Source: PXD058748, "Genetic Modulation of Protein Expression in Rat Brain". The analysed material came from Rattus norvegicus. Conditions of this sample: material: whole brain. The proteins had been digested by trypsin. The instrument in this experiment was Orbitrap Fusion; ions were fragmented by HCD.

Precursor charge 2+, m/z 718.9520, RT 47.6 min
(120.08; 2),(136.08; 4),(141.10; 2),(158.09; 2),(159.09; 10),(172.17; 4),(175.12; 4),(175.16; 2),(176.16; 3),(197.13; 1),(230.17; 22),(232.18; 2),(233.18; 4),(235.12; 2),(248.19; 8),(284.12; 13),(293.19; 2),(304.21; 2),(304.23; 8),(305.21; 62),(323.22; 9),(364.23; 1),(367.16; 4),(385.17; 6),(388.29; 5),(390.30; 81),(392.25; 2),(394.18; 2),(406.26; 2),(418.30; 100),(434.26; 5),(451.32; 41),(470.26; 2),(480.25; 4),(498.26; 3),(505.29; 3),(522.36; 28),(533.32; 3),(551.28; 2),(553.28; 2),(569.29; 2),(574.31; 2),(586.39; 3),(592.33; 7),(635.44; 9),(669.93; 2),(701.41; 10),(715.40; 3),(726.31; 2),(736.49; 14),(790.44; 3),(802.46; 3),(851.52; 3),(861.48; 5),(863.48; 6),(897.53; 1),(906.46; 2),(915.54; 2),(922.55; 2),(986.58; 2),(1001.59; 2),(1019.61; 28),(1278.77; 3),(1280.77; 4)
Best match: (tmtpro)-IPADTLAK(tmtpro)
Conf.: very high
Mods: a TMTpro tag on the N-terminus and a TMTpro tag on K8 | Calculated monoisotopic mass: 1435.8896 Da | Mass error: -0.1 ppm | Explained intensity: 71% | Bond coverage: 7 of 7 | Source protein: Complex I assembly factor ACAD9, mitochondrial (Acad9, B1WC61) | Protein positions: 97-104 | Neutral mass: 1435.889 Da
Explained peaks:
int PAD: 284.12
intact tag: 305.21
int PADT: 385.17
a1: 390.30
b1: 418.30
y1: 451.32
int PADTL: 498.26
y2: 522.36
int PADTLA: 569.29
b3: 586.39
y3: 635.44
b4: 701.41
y4: 736.49
b5: 802.46
y5: 851.52
b6-H2O: 897.53
b6: 915.54
y6: 922.55
b7: 986.58
y7-H2O: 1001.59
y7: 1019.61